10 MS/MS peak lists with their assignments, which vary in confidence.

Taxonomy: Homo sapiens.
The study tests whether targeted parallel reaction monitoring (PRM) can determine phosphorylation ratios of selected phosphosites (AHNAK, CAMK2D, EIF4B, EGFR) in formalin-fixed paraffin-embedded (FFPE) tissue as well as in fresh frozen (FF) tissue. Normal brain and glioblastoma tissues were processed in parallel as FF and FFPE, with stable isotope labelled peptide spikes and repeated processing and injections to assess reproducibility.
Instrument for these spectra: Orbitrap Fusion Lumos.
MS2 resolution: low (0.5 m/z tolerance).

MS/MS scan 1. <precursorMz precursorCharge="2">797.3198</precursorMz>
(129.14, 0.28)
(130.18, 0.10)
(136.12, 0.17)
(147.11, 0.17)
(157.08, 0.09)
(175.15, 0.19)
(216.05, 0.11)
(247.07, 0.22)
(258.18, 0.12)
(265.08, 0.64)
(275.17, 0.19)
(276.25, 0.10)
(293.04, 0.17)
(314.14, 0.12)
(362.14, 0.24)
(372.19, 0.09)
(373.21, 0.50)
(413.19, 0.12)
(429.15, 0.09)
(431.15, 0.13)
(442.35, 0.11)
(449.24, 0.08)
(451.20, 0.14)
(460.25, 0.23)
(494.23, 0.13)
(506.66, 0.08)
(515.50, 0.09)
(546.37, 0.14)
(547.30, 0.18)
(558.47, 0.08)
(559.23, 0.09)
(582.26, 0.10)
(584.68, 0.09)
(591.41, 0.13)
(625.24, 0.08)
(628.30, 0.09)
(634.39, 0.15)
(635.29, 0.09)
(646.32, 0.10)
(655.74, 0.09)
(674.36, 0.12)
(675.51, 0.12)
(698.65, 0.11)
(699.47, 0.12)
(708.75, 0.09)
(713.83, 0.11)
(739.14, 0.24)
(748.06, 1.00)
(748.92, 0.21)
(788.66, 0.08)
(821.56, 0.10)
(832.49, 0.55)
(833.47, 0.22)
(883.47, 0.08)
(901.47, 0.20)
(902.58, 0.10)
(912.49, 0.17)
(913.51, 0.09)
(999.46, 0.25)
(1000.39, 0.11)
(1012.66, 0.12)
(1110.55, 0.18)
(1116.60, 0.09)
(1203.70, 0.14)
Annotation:
147.11  y1+ +K
373.21  y3+ +PE
460.25  y4+ +S
547.30  y5+ +S
634.39  y6+ +S
832.49  y8+ +PT
999.46  y9+ +S[Phospho]
293.04  b2+ +EY
129.14  y1-H2O+
258.18  y2-H2O+
901.47  y9-H3PO4+
1116.60  y11-H3PO4+
275.17  b2-H2O+
362.14  b3-H2O+
449.24  b4-H2O+
265.08  a2+
748.06  precursor-H3PO4++
136.12  immonium Y
833.47  y8+ M+1
902.58  y9-H3PO4+ M+1
1000.39  y9+ M+1
Best hit: EYSSQS[Phospho]PTSSSPEK
Probability: 95%

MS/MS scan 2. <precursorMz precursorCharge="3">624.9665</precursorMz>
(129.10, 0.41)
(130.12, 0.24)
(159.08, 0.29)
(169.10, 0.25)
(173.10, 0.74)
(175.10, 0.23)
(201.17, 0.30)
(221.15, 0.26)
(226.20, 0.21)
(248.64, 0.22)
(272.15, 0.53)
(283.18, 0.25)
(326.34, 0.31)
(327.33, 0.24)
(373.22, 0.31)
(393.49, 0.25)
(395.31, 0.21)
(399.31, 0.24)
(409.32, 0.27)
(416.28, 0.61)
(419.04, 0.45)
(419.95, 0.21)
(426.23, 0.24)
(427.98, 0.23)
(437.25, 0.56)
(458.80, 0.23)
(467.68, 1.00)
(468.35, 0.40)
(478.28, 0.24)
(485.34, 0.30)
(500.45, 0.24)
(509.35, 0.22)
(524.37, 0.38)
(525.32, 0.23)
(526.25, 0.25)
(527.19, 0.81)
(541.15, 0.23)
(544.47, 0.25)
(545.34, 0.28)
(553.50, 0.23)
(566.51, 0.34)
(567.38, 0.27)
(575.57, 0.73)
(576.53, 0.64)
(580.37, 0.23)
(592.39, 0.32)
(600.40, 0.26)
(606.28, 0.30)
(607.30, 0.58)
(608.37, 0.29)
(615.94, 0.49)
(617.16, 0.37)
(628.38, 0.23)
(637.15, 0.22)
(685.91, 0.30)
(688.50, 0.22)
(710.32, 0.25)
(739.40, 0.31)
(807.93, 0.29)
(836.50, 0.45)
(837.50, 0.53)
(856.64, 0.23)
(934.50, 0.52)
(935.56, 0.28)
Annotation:
175.10  y1+ +R
373.22  y3+ +PT
837.50  y7+
934.50  y8+ +P
685.91  y13++
201.17  b2+ +SL
416.28  b5+ +GSA
600.40  b7+ +SP
739.40  y7-H3PO4+
836.50  y8-H3PO4+
173.10  a2+
637.15  y13-H3PO4++ or y12++
592.39  precursor-H3PO4+++
935.56  y8+ M+1
Best hit: SLGSASPGPGQPPLSS[Phospho]PTR
Probability: 80%
Other candidates: SLGSASPGPGQPPLS[Phospho]SPTR (15%)

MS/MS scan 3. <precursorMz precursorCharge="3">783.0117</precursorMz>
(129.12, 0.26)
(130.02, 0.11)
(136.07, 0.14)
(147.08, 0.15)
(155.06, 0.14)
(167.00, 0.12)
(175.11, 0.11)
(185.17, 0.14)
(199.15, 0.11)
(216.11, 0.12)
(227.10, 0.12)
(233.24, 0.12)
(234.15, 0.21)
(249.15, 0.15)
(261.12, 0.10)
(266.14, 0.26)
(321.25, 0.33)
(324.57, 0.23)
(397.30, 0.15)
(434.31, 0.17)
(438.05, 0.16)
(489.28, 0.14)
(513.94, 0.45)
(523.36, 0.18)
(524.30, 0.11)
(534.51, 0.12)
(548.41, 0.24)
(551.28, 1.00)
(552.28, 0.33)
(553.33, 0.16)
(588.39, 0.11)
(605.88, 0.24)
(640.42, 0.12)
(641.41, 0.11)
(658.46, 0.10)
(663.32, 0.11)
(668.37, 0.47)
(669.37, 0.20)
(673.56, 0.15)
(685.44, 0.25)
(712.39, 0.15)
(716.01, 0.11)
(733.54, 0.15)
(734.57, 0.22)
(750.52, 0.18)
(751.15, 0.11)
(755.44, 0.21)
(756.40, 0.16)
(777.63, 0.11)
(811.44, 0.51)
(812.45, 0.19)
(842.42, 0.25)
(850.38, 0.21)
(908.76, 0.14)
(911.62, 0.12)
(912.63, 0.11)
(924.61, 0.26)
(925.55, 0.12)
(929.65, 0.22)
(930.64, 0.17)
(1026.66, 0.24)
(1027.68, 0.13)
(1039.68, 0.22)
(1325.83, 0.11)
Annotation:
147.08  y1+ +K
234.15  y2+ +S
321.25  y3+ +S
434.31  y4+ +L
668.37  y6+ +PH
755.44  y7+ +S
842.42  y8+ +S
929.65  y9+ +S
1026.66  y10+ +P
513.94  y10++
712.39  y13++ +DDS[Phospho]
850.38  y15++ +YI
266.14  b2+ +HQ
551.28  b5+ +DGL
811.44  b7+ +PY
924.61  b8+ +I
129.12  y1-H2O+
548.41  y11-H3PO4++
605.88  y12-H3PO4++
663.32  y13-H3PO4++
249.15  b2-NH3+
750.52  precursor-H3PO4+++
136.07  immonium Y
552.28  b5+ M+1
669.37  y6+ M+1
812.45  b7+ M+1
925.55  b8+ M+1
930.64  y9+ M+1
1027.68  y10+ M+1
Best hit: HQDGLPYIDDS[Phospho]PSSSPHLSSK
Probability: 99%

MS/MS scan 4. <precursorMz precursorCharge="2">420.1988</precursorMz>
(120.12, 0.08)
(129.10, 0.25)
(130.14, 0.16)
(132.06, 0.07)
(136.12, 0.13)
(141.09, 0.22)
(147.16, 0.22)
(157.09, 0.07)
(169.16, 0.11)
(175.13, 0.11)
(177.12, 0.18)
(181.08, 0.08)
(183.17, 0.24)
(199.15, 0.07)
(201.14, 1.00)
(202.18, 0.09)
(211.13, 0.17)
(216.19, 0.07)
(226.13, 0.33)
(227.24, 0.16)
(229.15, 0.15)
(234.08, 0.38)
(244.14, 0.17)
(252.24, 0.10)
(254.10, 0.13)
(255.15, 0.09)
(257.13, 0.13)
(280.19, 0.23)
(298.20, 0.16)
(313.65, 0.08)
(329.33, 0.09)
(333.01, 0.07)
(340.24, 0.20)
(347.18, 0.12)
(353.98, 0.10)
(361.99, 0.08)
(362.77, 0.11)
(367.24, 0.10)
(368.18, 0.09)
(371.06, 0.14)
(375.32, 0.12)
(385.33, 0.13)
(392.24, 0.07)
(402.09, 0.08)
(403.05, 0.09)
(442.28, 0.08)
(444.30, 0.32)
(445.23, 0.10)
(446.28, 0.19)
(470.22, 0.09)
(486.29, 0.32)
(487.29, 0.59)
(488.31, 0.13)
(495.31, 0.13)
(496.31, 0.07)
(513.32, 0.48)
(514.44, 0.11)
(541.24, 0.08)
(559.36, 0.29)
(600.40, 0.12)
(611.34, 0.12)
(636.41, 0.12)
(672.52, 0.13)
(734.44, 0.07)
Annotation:
147.16  y1+ +K
234.08  y2+ +S
347.18  y3+ +I
444.30  y4+ +P
611.34  y5+ +S[Phospho]
362.77  y6++ +L
229.15  b2+ +DL
129.10  y1-H2O+
216.19  y2-H2O+
513.32  y5-H3PO4+
313.65  y6-H3PO4++
211.13  b2-H2O+
298.20  b3-H3PO4+
201.14  a2+
445.23  y4+ M+1
514.44  y5-H3PO4+ M+1
Best hit: DLS[Phospho]PISK
Probability: 80%
Other candidates: VES[Phospho]PISK (10%)

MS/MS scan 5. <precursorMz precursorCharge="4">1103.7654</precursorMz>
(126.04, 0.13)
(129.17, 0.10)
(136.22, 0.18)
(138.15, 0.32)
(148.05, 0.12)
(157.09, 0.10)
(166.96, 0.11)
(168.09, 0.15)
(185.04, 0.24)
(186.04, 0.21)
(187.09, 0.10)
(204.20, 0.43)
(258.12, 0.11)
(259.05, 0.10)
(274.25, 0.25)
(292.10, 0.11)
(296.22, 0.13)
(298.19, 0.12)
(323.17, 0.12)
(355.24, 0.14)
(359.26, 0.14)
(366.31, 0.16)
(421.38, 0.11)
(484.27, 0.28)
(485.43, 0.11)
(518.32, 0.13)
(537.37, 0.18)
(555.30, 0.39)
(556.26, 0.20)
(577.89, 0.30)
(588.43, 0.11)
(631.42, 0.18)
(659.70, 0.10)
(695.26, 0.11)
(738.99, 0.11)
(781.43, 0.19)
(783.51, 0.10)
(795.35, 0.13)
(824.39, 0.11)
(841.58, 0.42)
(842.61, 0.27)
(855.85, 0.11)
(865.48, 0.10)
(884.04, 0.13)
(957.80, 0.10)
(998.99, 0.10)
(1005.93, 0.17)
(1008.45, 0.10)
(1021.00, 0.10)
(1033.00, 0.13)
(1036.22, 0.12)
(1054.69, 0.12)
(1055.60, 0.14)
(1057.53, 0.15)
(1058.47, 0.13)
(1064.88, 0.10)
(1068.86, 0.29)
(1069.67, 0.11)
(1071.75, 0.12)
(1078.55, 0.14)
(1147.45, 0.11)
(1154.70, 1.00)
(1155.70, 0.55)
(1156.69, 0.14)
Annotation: no assignments
Best hit: unassigned

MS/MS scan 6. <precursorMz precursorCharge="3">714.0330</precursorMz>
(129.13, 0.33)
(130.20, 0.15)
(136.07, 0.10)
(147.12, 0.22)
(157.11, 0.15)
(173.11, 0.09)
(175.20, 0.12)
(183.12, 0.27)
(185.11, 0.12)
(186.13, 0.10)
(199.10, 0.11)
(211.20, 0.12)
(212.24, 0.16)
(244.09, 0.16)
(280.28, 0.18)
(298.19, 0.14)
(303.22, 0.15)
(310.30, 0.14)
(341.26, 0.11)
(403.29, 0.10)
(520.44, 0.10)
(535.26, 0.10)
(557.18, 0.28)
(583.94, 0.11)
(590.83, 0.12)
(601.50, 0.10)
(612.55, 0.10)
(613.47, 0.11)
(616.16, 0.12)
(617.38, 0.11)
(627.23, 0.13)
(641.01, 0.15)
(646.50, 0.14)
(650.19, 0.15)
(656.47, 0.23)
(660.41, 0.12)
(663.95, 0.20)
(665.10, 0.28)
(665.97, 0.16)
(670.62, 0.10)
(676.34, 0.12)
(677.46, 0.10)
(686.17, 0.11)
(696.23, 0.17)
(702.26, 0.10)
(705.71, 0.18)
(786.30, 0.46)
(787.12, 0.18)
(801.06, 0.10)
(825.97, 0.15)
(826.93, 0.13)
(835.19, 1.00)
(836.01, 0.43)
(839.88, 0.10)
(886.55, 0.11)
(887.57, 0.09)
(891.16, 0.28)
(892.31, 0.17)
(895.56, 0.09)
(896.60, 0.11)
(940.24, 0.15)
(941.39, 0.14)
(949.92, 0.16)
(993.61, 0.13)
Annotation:
147.12  y1+ +K
403.29  y4+ +AGK
601.50  y6+ +PT
993.61  y9+ +PQS[Phospho]
786.30  y14++
835.19  y15++ +P
940.24  y17++ +PL
175.20  b2+ +SS
129.13  y1-H2O+
895.56  y9-H3PO4+
157.11  b2-H2O+
244.09  b3-H2O+
Best hit: SSSPLPTVQLHPQS[Phospho]PTAGKK
Probability: 98%

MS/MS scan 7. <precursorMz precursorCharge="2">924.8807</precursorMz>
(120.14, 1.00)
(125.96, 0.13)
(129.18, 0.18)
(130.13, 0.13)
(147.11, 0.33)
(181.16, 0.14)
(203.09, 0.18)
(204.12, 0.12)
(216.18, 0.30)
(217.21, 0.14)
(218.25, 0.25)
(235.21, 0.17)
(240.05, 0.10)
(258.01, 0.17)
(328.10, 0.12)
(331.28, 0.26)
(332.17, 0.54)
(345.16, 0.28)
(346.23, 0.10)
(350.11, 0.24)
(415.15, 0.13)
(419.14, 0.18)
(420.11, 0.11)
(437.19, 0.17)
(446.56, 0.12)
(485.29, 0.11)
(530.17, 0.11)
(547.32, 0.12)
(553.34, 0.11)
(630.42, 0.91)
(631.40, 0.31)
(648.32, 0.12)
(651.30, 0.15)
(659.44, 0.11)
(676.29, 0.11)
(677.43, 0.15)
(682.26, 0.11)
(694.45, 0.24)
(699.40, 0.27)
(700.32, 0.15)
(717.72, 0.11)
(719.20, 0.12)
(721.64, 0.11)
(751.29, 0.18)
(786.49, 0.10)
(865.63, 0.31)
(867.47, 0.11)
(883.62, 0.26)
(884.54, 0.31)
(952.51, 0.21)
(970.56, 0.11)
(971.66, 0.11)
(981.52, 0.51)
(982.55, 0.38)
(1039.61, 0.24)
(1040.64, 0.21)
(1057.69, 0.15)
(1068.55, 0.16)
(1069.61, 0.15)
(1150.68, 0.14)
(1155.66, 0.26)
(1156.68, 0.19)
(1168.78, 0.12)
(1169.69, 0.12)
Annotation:
147.11  y1+ +K
218.25  y2+ +A
331.28  y3+ +L
446.56  y4+ +D
630.42  y6+ +PS
884.54  y8+ +SS[Phospho]
981.52  y9+ +P
1068.55  y10+ +S
1155.66  y11+ +S
203.09  b2+ +DS
350.11  b3+ +F
437.19  b4+ +S
694.45  b6+ +QE
129.18  y1-H2O+
699.40  y7-H3PO4+
786.49  y8-H3PO4+
883.62  y9-H3PO4+
970.56  y10-H3PO4+
1057.69  y11-H3PO4+
332.17  b3-H2O+
419.14  b4-H2O+
547.32  b5-H2O+
676.29  b6-H2O+
677.43  b6-NH3+
867.47  y16++ or y8-NH3+
120.14  immonium F
631.40  y6+ M+1
700.32  y7-H3PO4+ M+1
982.55  y9+ M+1
1156.68  y11+ M+1
Best hit: DSFSQESSPSS[Phospho]PSDLAK
Probability: 65%
Other candidates: DSFSQESSPS[Phospho]SPSDLAK (30%)

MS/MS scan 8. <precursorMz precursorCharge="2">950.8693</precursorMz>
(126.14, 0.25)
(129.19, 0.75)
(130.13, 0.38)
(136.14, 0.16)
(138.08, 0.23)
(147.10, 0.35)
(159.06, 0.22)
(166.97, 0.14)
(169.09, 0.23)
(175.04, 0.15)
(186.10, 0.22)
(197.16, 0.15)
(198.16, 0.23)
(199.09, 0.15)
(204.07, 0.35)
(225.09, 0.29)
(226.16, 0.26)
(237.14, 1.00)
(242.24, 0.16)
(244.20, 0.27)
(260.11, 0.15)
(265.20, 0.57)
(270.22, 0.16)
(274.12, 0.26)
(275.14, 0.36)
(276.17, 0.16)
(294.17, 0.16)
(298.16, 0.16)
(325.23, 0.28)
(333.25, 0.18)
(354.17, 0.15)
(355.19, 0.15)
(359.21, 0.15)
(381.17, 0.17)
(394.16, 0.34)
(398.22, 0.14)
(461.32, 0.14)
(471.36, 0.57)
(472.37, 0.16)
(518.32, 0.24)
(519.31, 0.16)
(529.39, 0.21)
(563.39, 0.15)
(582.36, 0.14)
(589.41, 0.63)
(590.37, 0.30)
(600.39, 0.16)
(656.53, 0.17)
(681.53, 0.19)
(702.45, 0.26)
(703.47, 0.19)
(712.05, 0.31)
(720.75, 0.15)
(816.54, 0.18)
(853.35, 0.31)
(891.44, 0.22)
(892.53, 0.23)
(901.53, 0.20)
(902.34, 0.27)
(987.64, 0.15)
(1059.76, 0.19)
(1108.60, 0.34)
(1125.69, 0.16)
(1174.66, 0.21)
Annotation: no assignments
Best hit: unassigned

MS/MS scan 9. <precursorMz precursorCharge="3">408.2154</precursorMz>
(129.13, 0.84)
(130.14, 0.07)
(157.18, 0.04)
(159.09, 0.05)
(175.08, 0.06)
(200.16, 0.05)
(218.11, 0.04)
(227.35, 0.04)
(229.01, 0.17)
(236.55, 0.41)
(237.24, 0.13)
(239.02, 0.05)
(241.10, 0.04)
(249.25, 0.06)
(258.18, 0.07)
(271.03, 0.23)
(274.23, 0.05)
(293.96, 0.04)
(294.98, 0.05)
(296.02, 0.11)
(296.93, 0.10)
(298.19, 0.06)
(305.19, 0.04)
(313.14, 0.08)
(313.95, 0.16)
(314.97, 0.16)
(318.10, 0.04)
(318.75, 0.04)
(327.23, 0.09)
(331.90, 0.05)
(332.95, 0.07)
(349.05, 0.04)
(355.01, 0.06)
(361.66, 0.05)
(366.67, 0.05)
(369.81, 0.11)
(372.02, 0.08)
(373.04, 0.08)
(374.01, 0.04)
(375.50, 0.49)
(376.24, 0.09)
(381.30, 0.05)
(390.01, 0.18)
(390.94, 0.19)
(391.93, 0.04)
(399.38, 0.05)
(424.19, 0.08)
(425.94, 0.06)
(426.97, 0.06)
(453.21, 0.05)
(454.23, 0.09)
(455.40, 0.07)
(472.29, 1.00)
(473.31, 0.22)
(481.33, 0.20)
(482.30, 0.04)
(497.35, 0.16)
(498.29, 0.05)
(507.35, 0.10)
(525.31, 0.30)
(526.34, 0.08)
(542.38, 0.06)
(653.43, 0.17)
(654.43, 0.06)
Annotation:
175.08  y1+ +R
274.23  y2+ +V
472.29  y4+ +PT
236.55  y4++
258.18  b2+ +RT
454.23  y4-H2O+
424.19  b4-H3PO4+
653.43  b6-H3PO4+
129.13  a1+
327.23  a3+ or b6-H3PO4++
473.31  y4+ M+1
654.43  b6-H3PO4+ M+1
Best hit: RTPS[Phospho]TKPTVR
Probability: 65%
Other candidates: RTPST[Phospho]KPTVR (25%); RT[Phospho]PSTKPTVR (5%)

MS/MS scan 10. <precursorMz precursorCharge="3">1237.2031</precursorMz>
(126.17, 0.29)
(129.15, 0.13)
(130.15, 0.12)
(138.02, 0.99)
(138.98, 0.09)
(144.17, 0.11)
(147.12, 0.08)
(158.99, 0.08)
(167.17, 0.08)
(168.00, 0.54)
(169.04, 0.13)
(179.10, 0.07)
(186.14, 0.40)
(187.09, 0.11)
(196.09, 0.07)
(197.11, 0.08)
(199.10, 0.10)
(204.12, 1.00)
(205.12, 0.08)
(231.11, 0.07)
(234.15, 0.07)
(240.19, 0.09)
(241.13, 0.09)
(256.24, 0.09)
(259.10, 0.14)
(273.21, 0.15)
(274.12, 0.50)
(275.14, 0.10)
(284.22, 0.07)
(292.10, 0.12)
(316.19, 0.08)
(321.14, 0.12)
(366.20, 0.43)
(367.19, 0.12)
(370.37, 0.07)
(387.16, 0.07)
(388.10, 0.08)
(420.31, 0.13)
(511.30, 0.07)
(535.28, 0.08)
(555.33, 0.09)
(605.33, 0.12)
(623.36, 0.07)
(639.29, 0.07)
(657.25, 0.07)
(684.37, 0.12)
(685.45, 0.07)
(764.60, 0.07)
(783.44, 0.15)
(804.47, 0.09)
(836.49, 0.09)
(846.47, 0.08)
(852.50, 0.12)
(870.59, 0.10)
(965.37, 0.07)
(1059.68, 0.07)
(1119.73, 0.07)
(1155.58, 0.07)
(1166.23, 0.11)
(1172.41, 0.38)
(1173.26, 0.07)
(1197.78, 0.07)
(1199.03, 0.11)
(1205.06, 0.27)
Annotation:
147.12  y1+ +K
234.15  y2+ +S
321.14  y3+ +S
420.31  y4+ +V
535.28  y5+ +D
836.49  y8+ +TSL
965.37  y9+ +E
639.29  y12++ +PSK
1199.03  y31+++
555.33  b4+
684.37  b5+ +E
783.44  b6+ +V
804.47  b13++
129.15  y1-H2O+
846.47  y16-H3PO4++
158.99  immonium W
685.45  b5+ M+1
Best hit: DRWPEVS[Phospho]PEDTQSLSLSEES[Phospho]PSKETSLDVSSK
Probability: 15%
Other candidates: DRWPEVSPEDT[Phospho]QSLSLSEES[Phospho]PSKETSLDVSSK (10%); DRWPEVSPEDTQS[Phospho]LSLSEES[Phospho]PSKETSLDVSSK (10%); DRWPEVSPEDTQSLS[Phospho]LSEES[Phospho]PSKETSLDVSSK (5%)